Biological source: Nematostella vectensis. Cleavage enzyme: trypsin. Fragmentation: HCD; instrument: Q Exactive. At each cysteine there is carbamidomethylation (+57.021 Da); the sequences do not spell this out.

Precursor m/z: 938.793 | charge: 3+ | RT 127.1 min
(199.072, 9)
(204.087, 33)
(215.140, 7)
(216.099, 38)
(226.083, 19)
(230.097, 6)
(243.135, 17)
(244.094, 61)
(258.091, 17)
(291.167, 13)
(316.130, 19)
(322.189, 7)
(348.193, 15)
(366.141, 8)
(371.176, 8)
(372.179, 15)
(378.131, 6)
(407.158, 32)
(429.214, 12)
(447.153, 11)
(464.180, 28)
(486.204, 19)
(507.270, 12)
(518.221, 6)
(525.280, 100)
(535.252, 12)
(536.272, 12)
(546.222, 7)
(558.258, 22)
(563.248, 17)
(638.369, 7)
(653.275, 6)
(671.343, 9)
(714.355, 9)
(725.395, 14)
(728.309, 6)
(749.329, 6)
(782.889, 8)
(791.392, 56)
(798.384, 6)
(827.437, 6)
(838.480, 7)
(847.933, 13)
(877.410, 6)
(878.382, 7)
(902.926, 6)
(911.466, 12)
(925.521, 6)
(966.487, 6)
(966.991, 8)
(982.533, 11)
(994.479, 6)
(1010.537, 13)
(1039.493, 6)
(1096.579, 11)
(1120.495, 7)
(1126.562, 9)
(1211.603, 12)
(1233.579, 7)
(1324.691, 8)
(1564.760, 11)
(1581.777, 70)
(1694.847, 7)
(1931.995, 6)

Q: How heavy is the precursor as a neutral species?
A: 2813.357 Da, found by subtracting 1.00728 from the m/z and multiplying the difference by 3.

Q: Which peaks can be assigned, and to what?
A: 291.167 -> y3 +GSK; 525.280 -> y5 +PH; 638.369 -> y6 +I; 725.395 -> y7 +S; 838.480 -> y8 +L; 925.521 -> y9 +S; 982.533 -> y10 +G; 1096.579 -> y11 +N; 1211.603 -> y12 +D; 1324.691 -> y13 +L; 1581.777 -> y15 +PC; 791.392 -> y15++; 1694.847 -> y16 +I; 847.933 -> y16++; 1126.562 -> y20++; 244.094 -> b2 +NE; 407.158 -> b3 +Y; 464.180 -> b4 +G; 563.248 -> b5 +V; 749.329 -> b6 +W; 1120.495 -> b9 +ELE; 1233.579 -> b10 +I; 507.270 -> y5-H2O; 1564.760 -> y15-NH3; 226.083 -> b2-H2O; 447.153 -> b4-NH3; 546.222 -> b5-NH3; 216.099 -> a2; 535.252 -> a5; 215.140 -> int EL-CO; 230.097 -> int PC-CO; 243.135 -> int EL; 258.091 -> int PC; 316.130 -> int WE; 371.176 -> int IPC; 372.179 -> int ELE; 429.214 -> int WEL; 486.204 -> int PCLD; 558.258 -> int WELE

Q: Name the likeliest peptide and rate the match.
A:
#1 NEYGVWELEIPCLDNGSLSIPHGSK	99%

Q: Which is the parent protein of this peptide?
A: 1,4-alpha-glucan branching enzyme (NEMVEDRAFT_v1g165393, A7S1S6), residues 96 to 120; it is shared, with other genes numbering 1.